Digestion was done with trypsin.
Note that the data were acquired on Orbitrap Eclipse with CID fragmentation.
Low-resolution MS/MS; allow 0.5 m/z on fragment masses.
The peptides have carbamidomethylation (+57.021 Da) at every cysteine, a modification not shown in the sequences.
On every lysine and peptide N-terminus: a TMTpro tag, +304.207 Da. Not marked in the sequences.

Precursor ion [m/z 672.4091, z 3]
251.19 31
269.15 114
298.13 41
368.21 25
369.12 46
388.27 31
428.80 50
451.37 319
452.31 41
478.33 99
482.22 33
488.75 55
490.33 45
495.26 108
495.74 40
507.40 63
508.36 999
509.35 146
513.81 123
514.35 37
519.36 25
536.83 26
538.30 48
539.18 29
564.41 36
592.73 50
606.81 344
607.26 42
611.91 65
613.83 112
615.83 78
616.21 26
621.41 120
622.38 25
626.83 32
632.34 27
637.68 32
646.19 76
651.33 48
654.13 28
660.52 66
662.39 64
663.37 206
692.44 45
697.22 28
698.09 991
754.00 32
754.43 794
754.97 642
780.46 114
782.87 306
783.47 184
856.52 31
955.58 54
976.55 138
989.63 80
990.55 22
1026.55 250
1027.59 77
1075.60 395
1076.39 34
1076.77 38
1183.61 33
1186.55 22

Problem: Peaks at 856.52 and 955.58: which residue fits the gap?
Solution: Observed 99.06, residue mass 99.07, matched to valine (V).

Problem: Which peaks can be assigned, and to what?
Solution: 451.37 = y1; 508.36 = y2; 621.41 = y3; 692.44 = y4; 989.63 = y7; 495.26 = y7++; 615.83 = y10++; 856.52 = b7; 955.58 = b8; 478.33 = b8++; 1026.55 = b9; 513.81 = b9++; 626.83 = b11++; 662.39 = b12++; 698.09 = b13++; 754.43 = b14++; 782.87 = b15++; 490.33 = y2-H2O; 452.31 = y1 isotope; 509.35 = y2 isotope; 622.38 = y3 isotope; 990.55 = y7 isotope; 1027.59 = b9 isotope

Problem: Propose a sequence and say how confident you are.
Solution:
1. LAAPAGAVAPEAALGK (confidence 0.99)

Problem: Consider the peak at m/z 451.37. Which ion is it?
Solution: The peak at m/z 451.37 comes from y1, that is, the last residue (K), charge 1+.